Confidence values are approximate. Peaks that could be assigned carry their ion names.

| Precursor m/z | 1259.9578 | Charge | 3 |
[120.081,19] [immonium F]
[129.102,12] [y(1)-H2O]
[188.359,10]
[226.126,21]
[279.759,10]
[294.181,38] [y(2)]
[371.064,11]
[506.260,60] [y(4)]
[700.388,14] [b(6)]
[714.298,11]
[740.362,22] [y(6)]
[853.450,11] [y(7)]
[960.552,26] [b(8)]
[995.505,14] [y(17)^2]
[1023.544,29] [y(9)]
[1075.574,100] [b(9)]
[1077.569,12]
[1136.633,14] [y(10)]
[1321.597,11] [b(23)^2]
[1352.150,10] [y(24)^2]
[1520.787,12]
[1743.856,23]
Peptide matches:
#1 RETVLTFIDPEGSEVDMVEEIDHIGIISFPDFK [probable, 90%]
Mods: none; Calculated mass: 3776.8495 Da; Bond coverage: 10 of 32; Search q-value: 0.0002; Protein: Complement C5 (C5, P01031); Residues: 157-189; Measured neutral mass: 3776.852 Da; Order not shown by the fragments: R1-T6, F7-I8, P10-D16, M17-H23, G25-I26, S28-F29, P30-D31, F32-K33

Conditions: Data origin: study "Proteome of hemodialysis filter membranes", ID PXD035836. The sample derives from Homo sapiens. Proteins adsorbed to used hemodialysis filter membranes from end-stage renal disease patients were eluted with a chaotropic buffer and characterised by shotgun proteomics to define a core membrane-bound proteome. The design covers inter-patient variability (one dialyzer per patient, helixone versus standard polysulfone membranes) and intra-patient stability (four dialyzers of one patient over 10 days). Experimental condition: material: hemodialysis membrane eluate; clinical group: end stage renal disease; treatment: hemodialysis; extract: chaotropic buffer elution; time: day 9; method: Orbitrap Exploris 480 with FAIMS. The peptides come from proteins digested with trypsin. These are HCD spectra.